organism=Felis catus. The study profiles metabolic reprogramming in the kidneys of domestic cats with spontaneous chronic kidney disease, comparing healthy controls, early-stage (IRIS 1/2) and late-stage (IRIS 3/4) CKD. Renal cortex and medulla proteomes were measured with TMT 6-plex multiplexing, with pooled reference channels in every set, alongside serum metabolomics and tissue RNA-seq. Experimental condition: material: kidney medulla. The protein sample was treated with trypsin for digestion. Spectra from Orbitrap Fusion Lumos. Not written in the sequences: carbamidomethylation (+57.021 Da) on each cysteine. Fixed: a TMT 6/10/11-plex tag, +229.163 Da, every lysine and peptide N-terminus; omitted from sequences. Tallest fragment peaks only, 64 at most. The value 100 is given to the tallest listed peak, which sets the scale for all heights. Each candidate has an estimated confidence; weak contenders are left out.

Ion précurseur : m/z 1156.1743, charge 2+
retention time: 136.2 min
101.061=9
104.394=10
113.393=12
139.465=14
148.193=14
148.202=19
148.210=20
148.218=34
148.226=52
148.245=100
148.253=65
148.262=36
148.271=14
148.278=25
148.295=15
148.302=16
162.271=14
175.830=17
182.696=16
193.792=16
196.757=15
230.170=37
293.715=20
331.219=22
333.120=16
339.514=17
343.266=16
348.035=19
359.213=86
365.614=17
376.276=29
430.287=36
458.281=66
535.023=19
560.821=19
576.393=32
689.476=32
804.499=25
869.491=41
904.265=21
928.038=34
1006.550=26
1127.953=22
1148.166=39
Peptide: EVPNTVHLFQLDITVK
P(correct): 0.99
Runners-up: none found
Modifications: only the fixed ones; Intensity explained: 35%; Bonds covered: 8 of 15; Protein match: NADH dehydrogenase [ubiquinone] 1 alpha subcomplex subunit 6 (NDUFA6, A0ABI7ZHZ0); Protein positions: 42-57; Protein's organism: Felis catus
Fragment assignments:
101.061=9 <unassigned>
104.394=10 <unassigned>
113.393=12 <unassigned>
139.465=14 <unassigned>
148.193=14 <unassigned>
148.202=19 <unassigned>
148.210=20 <unassigned>
148.218=34 <unassigned>
148.226=52 <unassigned>
148.245=100 <unassigned>
148.253=65 <unassigned>
148.262=36 <unassigned>
148.271=14 <unassigned>
148.278=25 <unassigned>
148.295=15 <unassigned>
148.302=16 <unassigned>
162.271=14 <unassigned>
175.830=17 <unassigned>
182.696=16 <unassigned>
193.792=16 <unassigned>
196.757=15 <unassigned>
230.170=37 <whole tag>
293.715=20 <unassigned>
331.219=22 <a_1>
333.120=16 <unassigned>
339.514=17 <unassigned>
343.266=16 <unassigned>
348.035=19 <unassigned>
359.213=86 <b_1>
365.614=17 <unassigned>
376.276=29 <y_1>
430.287=36 <a_2>
458.281=66 <b_2>
535.023=19 <unassigned>
560.821=19 <unassigned>
576.393=32 <y_3>
689.476=32 <y_4>
804.499=25 <y_5>
869.491=41 <b_6>
904.265=21 <unassigned>
928.038=34 <unassigned>
1006.550=26 <b_7>
1127.953=22 <unassigned>
1148.166=39 <unassigned>